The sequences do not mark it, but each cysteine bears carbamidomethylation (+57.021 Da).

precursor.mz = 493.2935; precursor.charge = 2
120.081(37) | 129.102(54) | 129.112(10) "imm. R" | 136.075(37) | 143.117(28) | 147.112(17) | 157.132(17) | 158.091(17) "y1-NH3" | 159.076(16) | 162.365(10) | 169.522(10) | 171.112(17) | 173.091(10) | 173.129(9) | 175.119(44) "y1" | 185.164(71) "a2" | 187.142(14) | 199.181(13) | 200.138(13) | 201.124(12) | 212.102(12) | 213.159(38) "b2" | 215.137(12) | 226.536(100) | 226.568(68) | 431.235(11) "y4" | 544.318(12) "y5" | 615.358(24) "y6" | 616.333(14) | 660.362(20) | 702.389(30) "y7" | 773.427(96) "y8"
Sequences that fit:
- LVASAIANAR, firm
Monoisotopic mass: 984.5716 Da
Error: +0.8 ppm
Intensity explained: 40%
Backbone bonds with an ion: 6 of 9
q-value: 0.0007
Measured neutral mass: 984.572 Da

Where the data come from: Proteins recovered from the wall material of a royal tomb were analysed by metaproteomics, without prior assumptions, to identify proteins and their taxonomic origins and so reconstruct the materials used in consecration rituals. One wall sample was prepared with short or long SDS-PAGE migration, with or without cysteine-modifying reagents. The sample: material: tomb wall material. Enzyme used for proteolysis: trypsin. The mass spectrometer used was Orbitrap Exploris 480, with HCD as the fragmentation method.